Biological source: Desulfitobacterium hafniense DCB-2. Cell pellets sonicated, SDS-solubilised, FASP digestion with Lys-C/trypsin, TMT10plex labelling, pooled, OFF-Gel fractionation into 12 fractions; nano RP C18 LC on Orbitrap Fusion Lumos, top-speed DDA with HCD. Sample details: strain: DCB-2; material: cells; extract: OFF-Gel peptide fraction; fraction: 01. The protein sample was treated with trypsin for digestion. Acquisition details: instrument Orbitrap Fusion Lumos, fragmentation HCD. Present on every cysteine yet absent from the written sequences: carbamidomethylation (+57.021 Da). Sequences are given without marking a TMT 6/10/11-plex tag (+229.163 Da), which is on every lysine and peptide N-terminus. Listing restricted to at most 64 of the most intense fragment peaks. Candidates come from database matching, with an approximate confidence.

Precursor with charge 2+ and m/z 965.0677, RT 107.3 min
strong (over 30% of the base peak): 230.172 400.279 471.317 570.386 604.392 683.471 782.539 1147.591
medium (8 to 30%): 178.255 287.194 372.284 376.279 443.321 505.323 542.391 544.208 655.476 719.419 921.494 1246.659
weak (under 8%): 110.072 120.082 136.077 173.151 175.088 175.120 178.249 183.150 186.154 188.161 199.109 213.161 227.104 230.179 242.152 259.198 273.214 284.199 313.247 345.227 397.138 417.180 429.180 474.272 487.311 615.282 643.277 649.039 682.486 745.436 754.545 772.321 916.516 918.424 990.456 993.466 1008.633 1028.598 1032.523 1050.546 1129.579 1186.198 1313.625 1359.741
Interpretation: GIAVIVPEW[+15.9949]DVEK (high, 90%)
Theoretical neutral mass: 1928.1025 Da
Error: +9.5 ppm
Intensity explained: 87%
Backbone bonds with an ion: 12 of 12
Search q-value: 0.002
Species: Desulfitobacterium hafniense
Order taken from the database: none
Matched peaks:
m/z 199.109: internal-PE-CO
m/z 213.161: internal-VI
m/z 227.104: internal-PE
m/z 230.172: intact tag
m/z 259.198: a1
m/z 284.199: internal-IAV
m/z 287.194: b1
m/z 372.284: a2
m/z 376.279: y1
m/z 400.279: b2
m/z 417.180: internal-W[+15.9949]DV
m/z 429.180: internal-PEW[+15.9949]
m/z 443.321: a3
m/z 471.317: b3
m/z 487.311: y2-H2O
m/z 505.323: y2
m/z 542.391: a4
m/z 544.208: internal-PEW[+15.9949]D
m/z 570.386: b4
m/z 604.392: y3
m/z 643.277: internal-PEW[+15.9949]DV
m/z 655.476: a5
m/z 683.471: b5
m/z 719.419: y4
m/z 754.545: a6
m/z 772.321: internal-PEW[+15.9949]DVE
m/z 782.539: b6
m/z 921.494: y5
m/z 1008.633: b8
m/z 1032.523: y6-H2O
m/z 1050.546: y6
m/z 1129.579: y7-H2O
m/z 1147.591: y7
m/z 1246.659: y8
m/z 1359.741: y9